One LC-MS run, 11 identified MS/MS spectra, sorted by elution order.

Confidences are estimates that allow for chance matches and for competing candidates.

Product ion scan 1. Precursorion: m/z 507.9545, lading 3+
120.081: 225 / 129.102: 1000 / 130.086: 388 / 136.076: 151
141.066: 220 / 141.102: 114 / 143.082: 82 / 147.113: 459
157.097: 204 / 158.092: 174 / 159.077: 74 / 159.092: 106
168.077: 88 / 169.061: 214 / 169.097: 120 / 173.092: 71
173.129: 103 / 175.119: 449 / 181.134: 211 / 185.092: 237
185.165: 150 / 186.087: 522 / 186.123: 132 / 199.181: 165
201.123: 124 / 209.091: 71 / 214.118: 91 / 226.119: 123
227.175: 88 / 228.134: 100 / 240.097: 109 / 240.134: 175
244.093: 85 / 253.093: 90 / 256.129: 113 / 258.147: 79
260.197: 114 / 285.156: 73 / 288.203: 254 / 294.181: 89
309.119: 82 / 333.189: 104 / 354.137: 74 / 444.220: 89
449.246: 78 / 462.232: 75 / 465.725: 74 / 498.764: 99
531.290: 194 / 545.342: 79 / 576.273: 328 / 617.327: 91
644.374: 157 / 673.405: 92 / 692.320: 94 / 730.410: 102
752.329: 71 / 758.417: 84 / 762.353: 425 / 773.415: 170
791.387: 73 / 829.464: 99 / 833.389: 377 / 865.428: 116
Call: ANVINKQEHDIIK (fairly high, 90%)
Calculated monoisotopic mass: 1520.8311 Da
Labelled peaks:
- y1-H2O, 129.102
- b2, 186.087
- y1, 147.113
- y1-NH3, 130.086
- b2-NH3, 169.061
- a2, 158.092
- y2, 260.197
- b2-H2O, 168.077
- b8²⁺, 449.246
- b3, 285.156

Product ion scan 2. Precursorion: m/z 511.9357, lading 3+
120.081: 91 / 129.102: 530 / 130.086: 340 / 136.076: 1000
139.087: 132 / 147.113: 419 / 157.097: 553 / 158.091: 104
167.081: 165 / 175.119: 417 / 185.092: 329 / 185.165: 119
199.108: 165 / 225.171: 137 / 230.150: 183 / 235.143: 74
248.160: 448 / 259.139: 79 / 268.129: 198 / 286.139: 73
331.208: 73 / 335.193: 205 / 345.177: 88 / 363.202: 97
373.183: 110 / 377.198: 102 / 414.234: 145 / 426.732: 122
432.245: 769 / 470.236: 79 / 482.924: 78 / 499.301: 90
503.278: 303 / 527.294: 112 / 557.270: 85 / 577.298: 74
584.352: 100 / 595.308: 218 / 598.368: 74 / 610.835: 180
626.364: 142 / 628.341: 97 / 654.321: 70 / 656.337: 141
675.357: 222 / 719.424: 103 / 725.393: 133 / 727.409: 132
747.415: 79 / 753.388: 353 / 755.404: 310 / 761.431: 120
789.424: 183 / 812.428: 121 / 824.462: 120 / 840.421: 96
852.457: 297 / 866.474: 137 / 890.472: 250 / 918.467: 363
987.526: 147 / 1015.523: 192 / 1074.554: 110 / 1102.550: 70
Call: SPESRPSVVYPSTK (fairly high, 90%); alternatively SPESRPVSVYPSTK (very low, 5%)
Calculated monoisotopic mass: 1532.7835 Da
Labelled peaks for the first candidate:
- immonium Y, 136.076
- y4, 432.245
- a2, 157.097
- y1-H2O, 129.102
- y2, 248.160
- y1, 147.113
- y1-NH3, 130.086
- b2, 185.092
- y12²⁺, 675.357
- y5, 595.308
- y3, 335.193
- y2-H2O, 230.150
- y11²⁺, 610.835
- b2-H2O, 167.081
- y4-H2O, 414.234
- a8, 812.428
- internal ESR, 373.183
- a10, 1074.554
- b8, 840.421
- b5, 557.270
- internal PESR, 470.236
- y13³⁺, 482.924
- y5-H2O, 577.298
- a3, 286.139
- b6, 654.321
- b10, 1102.550
Likely also present: RLNISYTR, 2+, precursor 511.79. Ions: y1 175.119, b5 584.352, b6 747.415, y6 753.388, y7 866.474

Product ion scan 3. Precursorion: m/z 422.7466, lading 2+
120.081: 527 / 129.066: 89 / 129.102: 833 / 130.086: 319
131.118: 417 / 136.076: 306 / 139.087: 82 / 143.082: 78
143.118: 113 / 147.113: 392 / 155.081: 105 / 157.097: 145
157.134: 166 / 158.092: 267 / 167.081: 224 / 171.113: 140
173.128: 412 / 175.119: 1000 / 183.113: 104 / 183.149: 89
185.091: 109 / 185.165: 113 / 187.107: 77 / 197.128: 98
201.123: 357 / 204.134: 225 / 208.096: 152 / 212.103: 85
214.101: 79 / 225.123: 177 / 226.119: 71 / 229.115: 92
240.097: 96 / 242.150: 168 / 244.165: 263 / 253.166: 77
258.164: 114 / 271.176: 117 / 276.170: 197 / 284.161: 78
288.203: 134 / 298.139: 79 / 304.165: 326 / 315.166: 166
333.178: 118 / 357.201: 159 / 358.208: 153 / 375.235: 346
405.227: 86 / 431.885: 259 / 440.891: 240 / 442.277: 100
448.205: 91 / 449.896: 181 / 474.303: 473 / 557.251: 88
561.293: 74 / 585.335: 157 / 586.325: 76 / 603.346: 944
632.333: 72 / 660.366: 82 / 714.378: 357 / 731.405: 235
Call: LQEVSLR (high, 99%)
Calculated monoisotopic mass: 843.4814 Da
Labelled peaks:
- y1, 175.119
- y5, 603.346
- y4, 474.303
- y6-NH3, 714.378
- y3, 375.235
- y1-NH3, 158.092
- y6, 731.405
- b2-NH3, 225.123
- b2, 242.150
- y6-H2O²⁺, 357.201
- y5-H2O, 585.335
- y3-NH3, 358.208
- y2, 288.203
- y2-NH3, 271.176
- y5-NH3, 586.325

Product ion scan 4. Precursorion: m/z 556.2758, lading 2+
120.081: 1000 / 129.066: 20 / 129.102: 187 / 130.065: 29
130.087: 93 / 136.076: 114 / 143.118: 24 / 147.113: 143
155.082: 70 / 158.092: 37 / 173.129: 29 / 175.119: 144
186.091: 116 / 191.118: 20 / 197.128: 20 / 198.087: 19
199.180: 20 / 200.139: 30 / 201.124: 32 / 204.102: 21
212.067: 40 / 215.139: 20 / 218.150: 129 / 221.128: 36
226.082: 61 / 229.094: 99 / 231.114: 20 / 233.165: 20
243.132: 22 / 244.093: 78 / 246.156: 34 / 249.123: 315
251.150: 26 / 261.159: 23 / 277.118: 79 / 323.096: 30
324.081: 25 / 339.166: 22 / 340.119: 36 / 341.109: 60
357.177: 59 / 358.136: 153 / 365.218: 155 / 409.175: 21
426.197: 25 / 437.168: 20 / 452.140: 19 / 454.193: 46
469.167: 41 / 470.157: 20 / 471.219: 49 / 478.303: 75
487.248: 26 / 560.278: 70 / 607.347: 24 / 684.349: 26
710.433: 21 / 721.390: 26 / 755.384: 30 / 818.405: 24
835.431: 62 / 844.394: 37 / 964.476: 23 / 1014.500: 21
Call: FENNELFAK (high, 99%)
Calculated monoisotopic mass: 1110.5346 Da
Labelled peaks:
- immonium F, 120.081
- a2, 249.123
- y1-H2O, 129.102
- y3, 365.218
- internal ENN, 358.136
- y1, 147.113
- y2, 218.150
- internal NN, 229.094
- y1-NH3, 130.087
- b2, 277.118
- internal EN, 244.093
- y4, 478.303
- y7, 835.431
- internal EN-H2O, 226.082
- internal NEL, 357.177
- internal NNEL, 471.219
- y2-NH3, 201.124
- y2-H2O, 200.139
- y6, 721.390
- y5, 607.347
- y7-NH3, 818.405
- internal LF, 261.159
- y8, 964.476
- internal NEL-H2O, 339.166
- internal EL, 243.132
- internal LF-CO, 233.165
- internal EL-CO, 215.139

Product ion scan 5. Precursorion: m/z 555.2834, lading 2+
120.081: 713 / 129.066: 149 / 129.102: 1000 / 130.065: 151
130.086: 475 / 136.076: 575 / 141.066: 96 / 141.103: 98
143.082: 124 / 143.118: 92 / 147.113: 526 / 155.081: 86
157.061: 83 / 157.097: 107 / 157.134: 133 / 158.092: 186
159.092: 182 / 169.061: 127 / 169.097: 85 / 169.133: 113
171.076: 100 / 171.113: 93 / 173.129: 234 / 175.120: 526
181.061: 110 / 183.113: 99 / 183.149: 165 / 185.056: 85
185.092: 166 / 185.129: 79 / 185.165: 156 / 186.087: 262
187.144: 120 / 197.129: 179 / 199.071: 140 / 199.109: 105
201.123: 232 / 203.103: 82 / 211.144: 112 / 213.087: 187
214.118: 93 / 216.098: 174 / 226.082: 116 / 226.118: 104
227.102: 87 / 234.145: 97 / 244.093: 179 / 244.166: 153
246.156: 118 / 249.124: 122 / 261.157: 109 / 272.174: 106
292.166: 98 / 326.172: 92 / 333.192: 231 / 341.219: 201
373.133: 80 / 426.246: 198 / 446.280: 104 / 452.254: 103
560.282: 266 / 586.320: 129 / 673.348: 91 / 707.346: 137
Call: ENYEKLWK (fairly high, 95%)
Calculated monoisotopic mass: 1108.5553 Da
Labelled peaks:
- y1-H2O, 129.102
- immonium Y, 136.076
- y1, 147.113
- y1-NH3, 130.086
- y2, 333.192
- immonium W, 159.092
- b2, 244.093
- a2, 216.098
- b2-H2O, 226.082
- y3, 446.280

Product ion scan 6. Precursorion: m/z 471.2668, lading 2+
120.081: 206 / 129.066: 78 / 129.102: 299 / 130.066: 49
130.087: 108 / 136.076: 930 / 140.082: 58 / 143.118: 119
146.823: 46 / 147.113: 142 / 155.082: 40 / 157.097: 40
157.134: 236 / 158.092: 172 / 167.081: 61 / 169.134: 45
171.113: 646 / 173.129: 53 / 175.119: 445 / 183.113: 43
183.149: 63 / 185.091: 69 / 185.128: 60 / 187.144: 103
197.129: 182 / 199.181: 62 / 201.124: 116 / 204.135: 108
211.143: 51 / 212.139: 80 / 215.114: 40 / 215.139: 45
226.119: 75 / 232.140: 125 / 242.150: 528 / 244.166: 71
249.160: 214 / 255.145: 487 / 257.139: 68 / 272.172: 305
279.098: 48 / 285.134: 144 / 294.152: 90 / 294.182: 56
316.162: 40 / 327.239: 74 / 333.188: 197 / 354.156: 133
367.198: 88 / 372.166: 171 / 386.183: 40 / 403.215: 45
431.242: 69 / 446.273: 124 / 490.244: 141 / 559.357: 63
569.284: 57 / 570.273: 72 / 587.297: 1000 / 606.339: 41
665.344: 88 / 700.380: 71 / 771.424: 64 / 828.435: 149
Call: LGALPSMPR (high, 99%)
Calculated monoisotopic mass: 940.5164 Da
Labelled peaks:
- y5, 587.297
- b2, 171.113
- b3, 242.150
- y2-NH3, 255.145
- y1, 175.119
- y2, 272.172
- internal AL-CO, 157.134
- y1-NH3, 158.092
- y8, 828.435
- y4, 490.244
- a2, 143.118
- y5²⁺, 294.152
- internal GA, 129.066
- y5-NH3, 570.273
- y6, 700.380
- internal PS, 185.091
- y7, 771.424
- internal LP-CO, 183.149
- internal PS-H2O, 167.081
- internal AL, 185.128
- y5-H2O, 569.284
- internal LP, 211.143
- y3, 403.215
- internal PS-CO, 157.097
- y3-NH3, 386.183

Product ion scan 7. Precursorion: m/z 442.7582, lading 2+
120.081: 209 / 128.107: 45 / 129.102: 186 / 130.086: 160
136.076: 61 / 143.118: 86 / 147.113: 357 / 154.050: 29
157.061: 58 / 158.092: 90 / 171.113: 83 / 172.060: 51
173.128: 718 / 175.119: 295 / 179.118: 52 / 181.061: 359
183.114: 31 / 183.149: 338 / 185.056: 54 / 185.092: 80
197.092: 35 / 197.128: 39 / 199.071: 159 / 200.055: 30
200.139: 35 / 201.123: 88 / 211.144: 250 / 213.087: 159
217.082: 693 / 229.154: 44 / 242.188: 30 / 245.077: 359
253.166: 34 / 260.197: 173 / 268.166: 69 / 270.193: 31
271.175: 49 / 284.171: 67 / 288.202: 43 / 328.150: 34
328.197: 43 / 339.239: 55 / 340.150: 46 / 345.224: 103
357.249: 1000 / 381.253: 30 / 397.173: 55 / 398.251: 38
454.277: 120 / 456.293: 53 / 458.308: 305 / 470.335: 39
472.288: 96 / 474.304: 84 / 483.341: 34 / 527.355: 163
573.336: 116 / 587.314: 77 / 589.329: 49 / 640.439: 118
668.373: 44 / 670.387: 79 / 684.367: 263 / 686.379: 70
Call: DELGIPLK (high, 99%)
Calculated monoisotopic mass: 883.5015 Da
Labelled peaks:
- y3, 357.249
- a2, 217.082
- b2, 245.077
- y1, 147.113
- y1-H2O, 129.102
- y2, 260.197
- y5, 527.355
- y1-NH3, 130.086
- y6, 640.439
- internal GIP, 268.166
- b4-H2O, 397.173
- y3-H2O, 339.239
- b3-H2O, 340.150
- y4, 470.335
- y2-H2O, 242.188

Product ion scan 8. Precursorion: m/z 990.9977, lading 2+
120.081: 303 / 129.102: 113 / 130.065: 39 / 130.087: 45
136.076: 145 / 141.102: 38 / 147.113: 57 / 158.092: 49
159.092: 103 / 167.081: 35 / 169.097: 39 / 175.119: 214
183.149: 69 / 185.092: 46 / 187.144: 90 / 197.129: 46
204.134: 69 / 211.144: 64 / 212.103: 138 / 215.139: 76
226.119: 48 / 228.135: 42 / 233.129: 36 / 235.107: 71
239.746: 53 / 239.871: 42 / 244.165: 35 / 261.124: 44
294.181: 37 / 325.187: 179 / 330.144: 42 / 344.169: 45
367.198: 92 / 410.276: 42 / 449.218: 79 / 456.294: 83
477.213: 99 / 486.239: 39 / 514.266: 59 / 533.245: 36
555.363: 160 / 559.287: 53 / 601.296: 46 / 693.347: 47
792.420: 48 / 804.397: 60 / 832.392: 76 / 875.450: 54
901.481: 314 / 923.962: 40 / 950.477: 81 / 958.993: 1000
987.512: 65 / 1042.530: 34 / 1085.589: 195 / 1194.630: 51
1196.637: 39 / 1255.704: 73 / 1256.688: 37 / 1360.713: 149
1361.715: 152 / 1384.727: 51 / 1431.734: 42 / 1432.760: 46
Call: DFNREGLPLM(+15.99)VFANWR (fairly high, 90%)
Calculated monoisotopic mass: 1979.9676 Da
Labelled peaks:
- p-CH4SO²⁺, 958.993
- immonium F, 120.081
- y1, 175.119
- y9-CH4SO, 1085.589
- immonium W, 159.092
- b7, 832.392
- a2, 235.107
- a7, 804.397
- y7-CH4SO, 875.450
- y1-NH3, 158.092
- y6, 792.420
- y5, 693.347
- y2-NH3, 344.169
- b4, 533.245
- b9, 1042.530

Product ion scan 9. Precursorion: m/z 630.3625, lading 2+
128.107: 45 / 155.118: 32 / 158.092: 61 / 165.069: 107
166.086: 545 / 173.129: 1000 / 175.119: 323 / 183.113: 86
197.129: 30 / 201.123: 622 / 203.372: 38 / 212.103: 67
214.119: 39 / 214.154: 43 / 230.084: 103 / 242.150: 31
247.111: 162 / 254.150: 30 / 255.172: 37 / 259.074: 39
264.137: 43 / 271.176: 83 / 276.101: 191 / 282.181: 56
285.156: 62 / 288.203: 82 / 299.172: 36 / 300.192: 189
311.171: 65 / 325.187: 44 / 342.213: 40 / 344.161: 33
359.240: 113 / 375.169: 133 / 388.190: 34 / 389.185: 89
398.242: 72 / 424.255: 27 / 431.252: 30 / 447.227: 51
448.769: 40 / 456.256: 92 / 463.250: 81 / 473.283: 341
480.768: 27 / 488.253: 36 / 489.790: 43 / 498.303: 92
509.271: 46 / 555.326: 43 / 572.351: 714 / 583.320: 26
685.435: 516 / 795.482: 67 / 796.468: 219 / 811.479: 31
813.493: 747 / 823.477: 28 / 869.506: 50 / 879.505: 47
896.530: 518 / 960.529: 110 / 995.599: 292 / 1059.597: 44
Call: SIVM(+15.99)QIVNALR (high, 99%)
Calculated monoisotopic mass: 1258.7067 Da
Labelled peaks:
- a2, 173.129
- y7, 813.493
- y5, 572.351
- b2, 201.123
- y8-CH4SO, 896.530
- y6, 685.435
- y4, 473.283
- y1, 175.119
- y9-CH4SO, 995.599
- y7-NH3, 796.468
- internal M(+15.99)Q, 276.101
- b3, 300.192
- internal VM(+15.99), 247.111
- internal VM(+15.99)Q, 375.169
- y3, 359.240
- y8, 960.529
- y4-NH3, 456.256
- internal M(+15.99)QI, 389.185
- b2-H2O, 183.113
- y2-NH3, 271.176
- y2, 288.203
- internal IVNA, 398.242
- internal VNA, 285.156
- y1-NH3, 158.092
- b3-H2O, 282.181
- b4, 447.227
- y9, 1059.597
- y5-NH3, 555.326
- internal QI-CO, 214.154
- y3-NH3, 342.213
- y8-CH4SO²⁺, 448.769
- internal VN, 214.119
- internal NAL, 299.172
- internal IVM(+15.99)Q, 488.253
- internal QI, 242.150
- y8²⁺, 480.768

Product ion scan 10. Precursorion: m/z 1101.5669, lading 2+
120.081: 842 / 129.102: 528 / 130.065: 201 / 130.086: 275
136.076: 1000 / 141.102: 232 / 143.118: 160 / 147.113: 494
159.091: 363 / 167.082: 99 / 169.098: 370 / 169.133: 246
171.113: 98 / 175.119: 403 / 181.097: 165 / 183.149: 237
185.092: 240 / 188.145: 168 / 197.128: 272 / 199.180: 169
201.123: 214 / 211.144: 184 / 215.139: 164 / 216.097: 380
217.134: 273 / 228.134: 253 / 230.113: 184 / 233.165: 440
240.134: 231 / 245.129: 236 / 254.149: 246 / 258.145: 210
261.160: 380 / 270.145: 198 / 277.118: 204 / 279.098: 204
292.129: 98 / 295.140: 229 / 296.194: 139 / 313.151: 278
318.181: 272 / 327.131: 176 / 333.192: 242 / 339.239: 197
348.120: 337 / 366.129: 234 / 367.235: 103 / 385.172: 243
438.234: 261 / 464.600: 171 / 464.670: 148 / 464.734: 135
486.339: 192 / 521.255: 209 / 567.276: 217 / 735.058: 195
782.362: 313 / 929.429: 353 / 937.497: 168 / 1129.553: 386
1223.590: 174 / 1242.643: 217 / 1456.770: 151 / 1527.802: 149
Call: FPSQSQATLLSIFSQEYQK (high, 99%)
Calculated monoisotopic mass: 2201.1004 Da
Labelled peaks:
- immonium Y, 136.076
- immonium F, 120.081
- y1-H2O, 129.102
- y1, 147.113
- y9, 1129.553
- y7, 929.429
- y6, 782.362
- internal PSQ, 313.151
- y1-NH3, 130.086
- a2, 217.134
- y3, 438.234
- b2, 245.129
- internal PSQ-H2O, 295.140
- y10, 1242.643
- y4, 567.276
- y2-NH3, 258.145
- y12, 1456.770
- y13, 1527.802

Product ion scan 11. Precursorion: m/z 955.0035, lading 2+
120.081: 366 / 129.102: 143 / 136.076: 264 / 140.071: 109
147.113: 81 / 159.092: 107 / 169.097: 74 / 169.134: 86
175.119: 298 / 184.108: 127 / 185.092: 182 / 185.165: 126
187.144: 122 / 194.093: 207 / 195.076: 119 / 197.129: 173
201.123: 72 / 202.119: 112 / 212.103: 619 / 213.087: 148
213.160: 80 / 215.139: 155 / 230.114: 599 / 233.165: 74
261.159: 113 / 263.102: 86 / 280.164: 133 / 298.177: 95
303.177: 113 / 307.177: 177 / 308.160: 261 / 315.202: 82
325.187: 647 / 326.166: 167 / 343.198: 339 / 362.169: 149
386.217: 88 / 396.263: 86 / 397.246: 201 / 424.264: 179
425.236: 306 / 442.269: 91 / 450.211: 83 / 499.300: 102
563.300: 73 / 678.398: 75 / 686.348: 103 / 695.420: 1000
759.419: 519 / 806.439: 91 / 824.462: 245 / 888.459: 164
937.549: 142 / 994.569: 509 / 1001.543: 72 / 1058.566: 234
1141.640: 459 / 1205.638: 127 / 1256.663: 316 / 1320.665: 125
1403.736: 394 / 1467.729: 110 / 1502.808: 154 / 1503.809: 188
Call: QTIVFDFGLEPVLM(+15.99)QR (high, 99%)
Calculated monoisotopic mass: 1907.9815 Da
Labelled peaks:
- y6-CH4SO, 695.420
- b3-H2O, 325.187
- b2-H2O, 212.103
- b2, 230.114
- y6, 759.419
- y9-CH4SO, 994.569
- y10-CH4SO, 1141.640
- y12-CH4SO, 1403.736
- immonium F, 120.081
- b3, 343.198
- y11-CH4SO, 1256.663
- b4-NH3, 425.236
- y1, 175.119
- y7-CH4SO, 824.462
- y9, 1058.566
- y13-CH4SO iso1, 1503.809
- internal PV, 197.129
- y7, 888.459
- internal TI, 215.139
- y13-CH4SO, 1502.808
- internal VFD, 362.169
- b2-NH3, 213.087
- y8-CH4SO, 937.549
- y10, 1205.638
- internal IV-CO, 185.165
- y11, 1320.665
- internal TI-CO, 187.144
- y2, 303.177
- a2, 202.119
- y12, 1467.729
- b6-H2O, 686.348
- y4-CH4SO, 499.300
- b4, 442.269
- y3-CH4SO, 386.217
- internal PV-CO, 169.134
- internal FD, 263.102
- y3, 450.211
- a3, 315.202
- internal IV, 213.160
- y4, 563.300
- y8, 1001.543

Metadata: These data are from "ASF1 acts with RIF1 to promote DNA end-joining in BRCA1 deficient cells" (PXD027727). The biological material was derived from Homo sapiens. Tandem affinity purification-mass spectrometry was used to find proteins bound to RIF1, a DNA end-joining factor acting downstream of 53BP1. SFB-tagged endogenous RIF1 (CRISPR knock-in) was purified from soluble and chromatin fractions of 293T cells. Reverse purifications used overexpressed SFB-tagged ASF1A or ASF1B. The sample: strain: HEK293T; material: cells; genotype: overexpression of SFB-tagged ASF1B; treatment: bait: SFB-ASF1B; extract: tandem affinity purification. Proteolysis was carried out with trypsin. Instrument and fragmentation method: Q Exactive HF, HCD.